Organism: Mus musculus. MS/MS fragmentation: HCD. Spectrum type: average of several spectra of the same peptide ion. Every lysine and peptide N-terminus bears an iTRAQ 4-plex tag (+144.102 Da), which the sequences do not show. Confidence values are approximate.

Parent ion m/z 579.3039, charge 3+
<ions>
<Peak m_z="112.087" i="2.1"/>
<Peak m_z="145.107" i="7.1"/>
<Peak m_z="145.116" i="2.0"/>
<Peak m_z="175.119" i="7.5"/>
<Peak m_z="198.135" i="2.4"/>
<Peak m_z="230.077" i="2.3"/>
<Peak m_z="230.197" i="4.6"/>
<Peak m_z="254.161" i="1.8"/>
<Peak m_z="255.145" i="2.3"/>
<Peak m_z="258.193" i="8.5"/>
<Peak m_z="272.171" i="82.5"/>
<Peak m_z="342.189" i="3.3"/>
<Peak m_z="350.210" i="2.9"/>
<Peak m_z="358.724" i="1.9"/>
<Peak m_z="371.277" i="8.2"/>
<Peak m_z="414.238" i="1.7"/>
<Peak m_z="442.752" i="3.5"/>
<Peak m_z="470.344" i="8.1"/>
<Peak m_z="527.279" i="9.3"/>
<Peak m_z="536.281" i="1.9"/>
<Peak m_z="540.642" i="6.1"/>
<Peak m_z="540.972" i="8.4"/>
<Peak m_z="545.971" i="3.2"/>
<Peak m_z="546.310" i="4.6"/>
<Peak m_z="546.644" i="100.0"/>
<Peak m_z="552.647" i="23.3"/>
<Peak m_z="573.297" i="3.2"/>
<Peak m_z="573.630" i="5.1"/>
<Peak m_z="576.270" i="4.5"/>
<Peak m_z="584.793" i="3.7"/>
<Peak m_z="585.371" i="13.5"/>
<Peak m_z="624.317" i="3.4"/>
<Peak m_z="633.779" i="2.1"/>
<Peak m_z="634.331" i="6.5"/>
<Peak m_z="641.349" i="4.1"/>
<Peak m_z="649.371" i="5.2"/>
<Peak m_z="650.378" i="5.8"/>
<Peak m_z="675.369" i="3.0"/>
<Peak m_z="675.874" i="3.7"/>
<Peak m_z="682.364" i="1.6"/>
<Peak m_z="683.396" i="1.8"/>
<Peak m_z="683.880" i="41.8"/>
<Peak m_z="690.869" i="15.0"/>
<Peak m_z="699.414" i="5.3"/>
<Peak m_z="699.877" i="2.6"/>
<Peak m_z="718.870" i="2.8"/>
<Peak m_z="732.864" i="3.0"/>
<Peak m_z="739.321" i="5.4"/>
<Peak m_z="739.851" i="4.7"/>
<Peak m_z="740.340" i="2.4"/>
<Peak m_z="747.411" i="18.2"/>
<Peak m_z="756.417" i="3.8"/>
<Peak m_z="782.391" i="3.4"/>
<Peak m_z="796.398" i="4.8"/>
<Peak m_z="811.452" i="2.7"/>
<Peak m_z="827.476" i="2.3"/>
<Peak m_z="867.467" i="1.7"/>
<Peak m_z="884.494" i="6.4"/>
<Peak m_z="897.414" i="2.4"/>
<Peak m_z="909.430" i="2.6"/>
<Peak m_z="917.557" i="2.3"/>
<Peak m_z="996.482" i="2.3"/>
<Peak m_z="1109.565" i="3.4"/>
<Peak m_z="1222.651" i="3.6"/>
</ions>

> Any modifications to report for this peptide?
Yes; phosphorylation on S12.

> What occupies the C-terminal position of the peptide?
R = arginine.

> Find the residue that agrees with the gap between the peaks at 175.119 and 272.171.
Peak-to-peak difference 97.052; matches proline (P), residue mass 97.053.

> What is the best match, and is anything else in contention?
1. LLVDNQGLSGRS(+79.97)PR, very high

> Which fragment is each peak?
parent-H3PO4+++ at 546.64 | y2 at 272.17 | b12-H3PO4++ at 683.88 | y13-H3PO4++ at 690.87 | b4 at 585.37 | y10-H3PO4++ at 527.28 | b1 at 258.19 | b2 at 371.28 | b3 at 470.34 | y1 at 175.12 | cleaved tag at 145.11 | y12-H3PO4++ at 634.33 | b7 at 884.49 | y6 at 739.32 | b5 at 699.41 | b11++ at 649.37 | parent-NH3+++ at 573.63 | y13++ at 739.85 | a1 at 230.20 | y10++ at 576.27 | y6-H3PO4 at 641.35 | y11-H3PO4++ at 584.79 | parent-H2O+++ at 573.30 | b12++ at 732.86 | y8-H3PO4 at 811.45 | y8 at 909.43 | b6 at 827.48 | DN internal at 230.08 | y2-NH3 at 255.15 | y11++ at 633.78 | immonium R-NH3 at 112.09 | y2-H2O at 254.16 | b7-NH3 at 867.47

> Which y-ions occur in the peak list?
y1, y2, y6, y8, y10, y11 and y13.